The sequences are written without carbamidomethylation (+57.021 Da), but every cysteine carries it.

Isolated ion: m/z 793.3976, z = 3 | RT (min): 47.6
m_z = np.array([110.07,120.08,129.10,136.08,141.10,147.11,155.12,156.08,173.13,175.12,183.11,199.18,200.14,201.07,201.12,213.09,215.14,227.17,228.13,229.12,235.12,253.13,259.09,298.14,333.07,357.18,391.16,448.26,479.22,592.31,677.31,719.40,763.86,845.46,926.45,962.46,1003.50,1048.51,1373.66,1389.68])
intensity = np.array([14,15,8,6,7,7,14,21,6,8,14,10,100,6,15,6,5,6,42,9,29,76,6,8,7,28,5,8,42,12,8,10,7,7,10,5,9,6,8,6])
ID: NIEVAPDIHGDSGLDGPVLPEPH
Posterior probability: 90%
Modified residues: none; Formula: C104H160N28O36; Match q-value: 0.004
Identified fragments:
m/z 200.14: a2
m/z 253.13: y2
m/z 479.22: y4
m/z 228.13: b2
m/z 235.12: y2-H2O
m/z 357.18: b3
m/z 156.08: y1
m/z 201.12: int. EV-CO
m/z 110.07: imm(H)
m/z 592.31: y5
m/z 926.45: y18 2+
m/z 229.12: int. EV
m/z 763.86: y15 2+
m/z 845.46: y8
m/z 213.09: int. PD

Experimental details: Cleavage enzyme: trypsin. For these measurements the instrument was Q Exactive and fragmentation was done by HCD.